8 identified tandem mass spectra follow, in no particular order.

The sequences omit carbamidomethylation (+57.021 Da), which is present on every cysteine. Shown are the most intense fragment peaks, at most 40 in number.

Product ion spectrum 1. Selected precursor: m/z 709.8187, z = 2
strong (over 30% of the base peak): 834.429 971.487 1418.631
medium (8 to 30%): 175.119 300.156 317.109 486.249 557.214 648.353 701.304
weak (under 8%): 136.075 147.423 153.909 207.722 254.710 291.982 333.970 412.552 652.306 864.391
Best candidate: DSNMHWCTVLR (confidence 0.99)
Molecular formula: C59H91N19O18S2
Precursor error: -0.2 ppm
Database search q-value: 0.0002
Protein: Uncharacterized protein C05D11.1-like (LOC113501061, A0A7E5WAX2)
Fragment matches:
  175.119 y1
  648.353 y5
  834.429 y6
  971.487 y7
  486.249 y7^2+
  652.306 y10^2+
  317.109 b3
  557.214 b9-H2O^2+
  701.304 precursor-NH3^2+
  1418.631 precursor

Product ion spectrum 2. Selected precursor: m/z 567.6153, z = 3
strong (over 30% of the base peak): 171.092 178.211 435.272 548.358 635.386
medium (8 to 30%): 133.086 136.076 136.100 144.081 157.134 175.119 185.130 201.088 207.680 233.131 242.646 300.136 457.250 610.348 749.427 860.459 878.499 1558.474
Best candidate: IAEMDYTGANSIFLR (confidence 0.90)
Molecular formula: C75H117N19O24S
Precursor error: +0.1 ppm
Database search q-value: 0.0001
Fragment matches:
  175.119 y1
  435.272 y3
  548.358 y4
  635.386 y5
  749.427 y6
  185.130 b2
  860.459 y8-NH3
  157.134 a2
  201.088 AE internal
  136.076 immonium Y

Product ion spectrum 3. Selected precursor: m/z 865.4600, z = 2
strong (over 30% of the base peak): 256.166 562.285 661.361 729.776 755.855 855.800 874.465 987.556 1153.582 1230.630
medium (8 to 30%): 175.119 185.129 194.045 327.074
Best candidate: IAAMINELGGVVAENTK (confidence 0.90)
Molecular formula: C74H128N20O25S
Precursor error: -1.5 ppm
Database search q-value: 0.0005
Protein: Uncharacterized protein LOC113493554 (LOC113493554, A0A7E5VGF7)
Fragment matches:
  562.285 y5
  661.361 y6
  874.465 y9
  987.556 y10
  1230.630 y12
  185.129 b2
  256.166 b3

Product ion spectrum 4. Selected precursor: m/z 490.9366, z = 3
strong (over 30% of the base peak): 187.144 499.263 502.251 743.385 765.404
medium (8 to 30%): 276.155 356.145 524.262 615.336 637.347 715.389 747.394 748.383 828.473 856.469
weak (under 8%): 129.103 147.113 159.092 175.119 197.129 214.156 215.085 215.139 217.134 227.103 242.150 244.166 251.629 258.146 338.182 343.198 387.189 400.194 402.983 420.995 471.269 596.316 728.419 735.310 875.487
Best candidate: NREVPFIIPEEK (confidence 0.99)
Molecular formula: C67H107N17O20
Precursor error: +0.1 ppm
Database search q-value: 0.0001
Protein: Leucine-rich PPR motif-containing protein, mitochondrial (LOC113497831, A0A7E5VYJ3)
Fragment matches:
  147.113 y1
  276.155 y2
  502.251 y4
  251.629 y4^2+
  615.336 y5
  728.419 y6
  875.487 y7
  400.194 b3
  499.263 b4
  596.316 b5
  743.385 b6
  856.469 b7
  129.103 y1-H2O
  258.146 y2-H2O
  387.189 y3-H2O
  471.269 a4
  715.389 a6
  828.473 a7
  197.129 VP internal
  227.103 PE internal
  356.145 PEE internal

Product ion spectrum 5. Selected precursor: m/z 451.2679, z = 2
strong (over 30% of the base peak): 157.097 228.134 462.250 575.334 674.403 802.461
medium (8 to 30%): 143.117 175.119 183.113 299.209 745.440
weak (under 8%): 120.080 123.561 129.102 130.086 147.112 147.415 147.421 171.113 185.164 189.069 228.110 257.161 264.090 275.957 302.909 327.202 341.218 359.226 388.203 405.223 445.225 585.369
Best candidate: VGAVLGMVR (confidence 0.99)
Molecular formula: C39H72N12O10S
Precursor error: -0.3 ppm
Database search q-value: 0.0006
Protein: Aminopeptidase W07G4.4 (LOC113506144, A0A7E5WVD4)
Fragment matches:
  175.119 y1
  462.250 y4
  575.334 y5
  674.403 y6
  745.440 y7
  802.461 y8
  157.097 b2
  228.134 b3
  327.202 b4
  257.161 y2-NH3
  388.203 y3-NH3
  445.225 y4-NH3
  129.102 a2
  299.209 a4
  143.117 AV-CO internal
  171.113 AV internal
  189.069 GM internal
  341.218 GAVL internal

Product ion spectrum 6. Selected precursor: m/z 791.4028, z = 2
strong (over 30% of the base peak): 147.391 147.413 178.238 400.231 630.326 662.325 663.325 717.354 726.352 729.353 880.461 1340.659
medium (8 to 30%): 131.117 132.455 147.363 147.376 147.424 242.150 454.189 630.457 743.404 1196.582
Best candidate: IQGSSTQHITEAPGR (confidence 0.90)
Molecular formula: C65H108N22O24
Precursor error: +0.2 ppm
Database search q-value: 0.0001
Fragment matches:
  400.231 y4
  630.326 y6
  743.404 y7
  880.461 y8
  1196.582 y11
  1340.659 y13
  242.150 b2
  662.325 y13-NH3^2+
  726.352 y14-NH3^2+

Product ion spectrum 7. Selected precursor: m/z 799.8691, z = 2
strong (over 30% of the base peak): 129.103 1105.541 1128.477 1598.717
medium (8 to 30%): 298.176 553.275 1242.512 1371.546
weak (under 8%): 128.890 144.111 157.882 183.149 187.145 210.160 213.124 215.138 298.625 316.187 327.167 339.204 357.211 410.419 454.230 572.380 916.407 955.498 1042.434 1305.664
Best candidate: KVENPDDFSNMFR (confidence 0.90)
Molecular formula: C69H103N19O23S
Precursor error: +2.6 ppm
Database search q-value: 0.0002
Fragment matches:
  916.407 y7
  1128.477 y9
  1242.512 y10
  1371.546 y11
  357.211 b3
  210.160 b2-H2O
  339.204 b3-H2O
  454.230 b4-NH3
  1598.717 precursor

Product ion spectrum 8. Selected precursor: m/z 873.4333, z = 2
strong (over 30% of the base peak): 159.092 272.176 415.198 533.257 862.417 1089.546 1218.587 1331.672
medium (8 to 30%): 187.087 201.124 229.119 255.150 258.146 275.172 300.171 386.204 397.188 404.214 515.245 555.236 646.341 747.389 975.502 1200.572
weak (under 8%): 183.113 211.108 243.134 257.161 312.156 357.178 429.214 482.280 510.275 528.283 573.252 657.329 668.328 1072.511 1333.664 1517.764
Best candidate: EVWIENIDTIEEQK (confidence 0.99)
Molecular formula: C77H120N18O28
Precursor error: +0.1 ppm
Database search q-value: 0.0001
Protein: Large ribosomal subunit protein uL4m (LOC113497612, A0A7E5VXE2)
Fragment matches:
  275.172 y2
  404.214 y3
  533.257 y4
  646.341 y5
  747.389 y6
  862.417 y7
  975.502 y8
  1089.546 y9
  1218.587 y10
  1331.672 y11
  1517.764 y12
  229.119 b2
  415.198 b3
  528.283 b4
  657.329 b5
  257.161 y2-H2O
  258.146 y2-NH3
  386.204 y3-H2O
  515.245 y4-H2O
  1072.511 y9-NH3
  1200.572 y10-H2O
  211.108 b2-H2O
  397.188 b3-H2O
  510.275 b4-H2O
  201.124 a2
  243.134 IE internal
  272.176 WI-CO internal
  300.171 WI internal
  357.178 IEN internal
  429.214 WIE internal
  159.092 immonium W

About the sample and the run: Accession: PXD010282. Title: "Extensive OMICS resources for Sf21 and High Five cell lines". Organisms in this study: Spodoptera frugiperda and Trichoplusia ni. Proteogenomic resource study building genome assemblies and gene predictions for the insect cell lines Sf21 (Spodoptera frugiperda) and High Five (Trichoplusia ni). Deep proteomes of each cell line were acquired to validate predicted genes; there is no experimental treatment. Proteolysis was carried out with trypsin. Fragments with a clear isotope pattern were recalculated as singly charged ions.